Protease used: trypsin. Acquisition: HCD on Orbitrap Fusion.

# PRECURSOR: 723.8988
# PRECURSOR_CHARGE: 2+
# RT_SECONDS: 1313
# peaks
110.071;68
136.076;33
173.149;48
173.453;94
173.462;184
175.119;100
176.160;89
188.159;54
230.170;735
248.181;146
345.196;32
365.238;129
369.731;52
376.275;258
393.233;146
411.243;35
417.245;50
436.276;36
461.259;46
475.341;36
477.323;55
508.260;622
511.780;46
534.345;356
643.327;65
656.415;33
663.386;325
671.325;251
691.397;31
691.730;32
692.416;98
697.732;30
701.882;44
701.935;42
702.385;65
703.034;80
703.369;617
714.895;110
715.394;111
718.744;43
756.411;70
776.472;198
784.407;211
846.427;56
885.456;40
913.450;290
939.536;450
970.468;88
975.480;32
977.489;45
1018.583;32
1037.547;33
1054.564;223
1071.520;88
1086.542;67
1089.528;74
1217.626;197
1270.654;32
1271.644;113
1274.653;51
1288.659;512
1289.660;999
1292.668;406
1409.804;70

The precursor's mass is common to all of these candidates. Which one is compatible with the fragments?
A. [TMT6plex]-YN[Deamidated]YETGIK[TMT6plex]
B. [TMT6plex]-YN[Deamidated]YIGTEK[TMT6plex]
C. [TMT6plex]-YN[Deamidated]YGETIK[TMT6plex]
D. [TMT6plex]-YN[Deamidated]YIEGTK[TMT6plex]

Choose D, [TMT6plex]-YN[Deamidated]YIEGTK[TMT6plex].

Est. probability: 99%
Interpreted peaks:
| m/z | ion |
|---|---|
| 230.170 | intact tag |
| 508.260 | b2 |
| 939.536 | y6 |
| 534.345 | y3 |
| 663.386 | y4 |
| 913.450 | b5 |
| 376.275 | y1 |
| 671.325 | b3 |
| 1054.564 | y7 |
| 784.407 | b4 |
| 776.472 | y5 |
| 393.233 | b1 |
| 365.238 | a1 |
| 715.394 | p-H2O++ 13C |
| 714.895 | p-H2O++ |
| 970.468 | b6 |
| 1071.520 | b7 |
| 756.411 | a4 |
| 643.327 | a3 |
| 477.323 | y2 |
| 885.456 | a5 |
| 136.076 | imm(Y) |